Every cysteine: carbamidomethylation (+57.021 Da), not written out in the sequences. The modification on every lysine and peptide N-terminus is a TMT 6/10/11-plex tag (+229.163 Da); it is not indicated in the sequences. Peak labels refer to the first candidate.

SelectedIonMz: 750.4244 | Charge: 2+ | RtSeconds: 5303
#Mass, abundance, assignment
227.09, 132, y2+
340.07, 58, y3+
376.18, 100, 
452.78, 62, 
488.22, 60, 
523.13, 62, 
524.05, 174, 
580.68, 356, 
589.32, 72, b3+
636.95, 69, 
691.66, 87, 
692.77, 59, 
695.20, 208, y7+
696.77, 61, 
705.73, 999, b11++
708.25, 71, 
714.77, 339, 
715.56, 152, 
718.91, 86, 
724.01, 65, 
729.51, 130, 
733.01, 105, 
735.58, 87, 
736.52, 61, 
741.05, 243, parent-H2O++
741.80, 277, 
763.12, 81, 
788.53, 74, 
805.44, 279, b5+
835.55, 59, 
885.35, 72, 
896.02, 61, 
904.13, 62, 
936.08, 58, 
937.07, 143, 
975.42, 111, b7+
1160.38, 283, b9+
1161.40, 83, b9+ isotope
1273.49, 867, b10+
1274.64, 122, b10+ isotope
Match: LVFTDVANAIHA (confident)
Modified residues: only the fixed ones | Calculated monoisotopic mass: 1498.8347 Da | Precursor mass error: -0.3 ppm | Share of listed intensity explained: 53% | Cleavages seen: 6 of 11 | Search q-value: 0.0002 | Protein match: Uncharacterized protein C3orf18 homolog (Q8BGK9) | Species: Mus musculus | Residues the ladder does not order: L1-F3, T4-D5, V6-A7, N8-A9

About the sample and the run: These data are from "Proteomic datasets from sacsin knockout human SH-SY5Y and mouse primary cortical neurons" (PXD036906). Organism of origin: Mus musculus. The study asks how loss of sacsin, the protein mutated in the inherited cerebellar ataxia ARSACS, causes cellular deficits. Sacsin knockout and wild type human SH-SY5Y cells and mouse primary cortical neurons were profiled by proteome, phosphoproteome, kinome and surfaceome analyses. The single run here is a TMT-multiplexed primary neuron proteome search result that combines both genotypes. Enzyme: trypsin. Acquired with CID fragmentation. Low-resolution MS/MS; allow 0.5 m/z on fragment masses.